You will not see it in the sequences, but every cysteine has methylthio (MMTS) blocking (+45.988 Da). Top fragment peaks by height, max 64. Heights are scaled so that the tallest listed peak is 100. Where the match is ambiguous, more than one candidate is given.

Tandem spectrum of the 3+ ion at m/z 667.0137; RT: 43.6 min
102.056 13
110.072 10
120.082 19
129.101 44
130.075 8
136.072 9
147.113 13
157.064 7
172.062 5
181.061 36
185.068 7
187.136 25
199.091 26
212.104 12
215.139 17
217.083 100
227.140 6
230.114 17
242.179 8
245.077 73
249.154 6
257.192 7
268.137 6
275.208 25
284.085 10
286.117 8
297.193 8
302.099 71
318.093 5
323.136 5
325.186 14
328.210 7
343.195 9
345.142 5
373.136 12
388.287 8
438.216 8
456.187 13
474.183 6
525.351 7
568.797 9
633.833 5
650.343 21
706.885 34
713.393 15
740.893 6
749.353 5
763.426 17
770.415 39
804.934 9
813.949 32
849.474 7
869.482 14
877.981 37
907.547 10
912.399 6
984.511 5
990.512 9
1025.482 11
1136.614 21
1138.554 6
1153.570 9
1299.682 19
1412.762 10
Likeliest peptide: DEGATILYGGDRPEHLKK (0.99)
Chemical formula: C87H139N25O29
Calculated mass: 1998.0171 Da
Mass error: +1.1 ppm
Matched intensity: 63%
Cleavages seen: 12 of 17
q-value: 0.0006
Identified fragments:
102.06 → imm E
110.07 → imm H
129.10 → y1-H2O+
147.11 → y1+
212.10 → internal GAT-H2O
215.14 → internal TI
217.08 → a2+
230.11 → internal GAT
245.08 → b2+
275.21 → y2+
284.09 → b3-H2O+
302.10 → b3+
343.20 → internal GATI
345.14 → a4+
373.14 → b4+
388.29 → y3+
474.18 → b5+
525.35 → y4+
650.34 → y11++
706.89 → y12++
763.43 → y13++
813.95 → y14++
849.47 → y15++
877.98 → y16++
907.55 → y7+
1136.61 → y10+
1299.68 → y11+
1412.76 → y12+

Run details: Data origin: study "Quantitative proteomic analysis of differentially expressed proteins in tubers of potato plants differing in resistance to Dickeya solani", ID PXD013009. The sample under study is from Solanum tuberosum. Conditions of this sample: material: tuber tissue. Digested with trypsin. Tandem mass spectra were obtained on Q Exactive.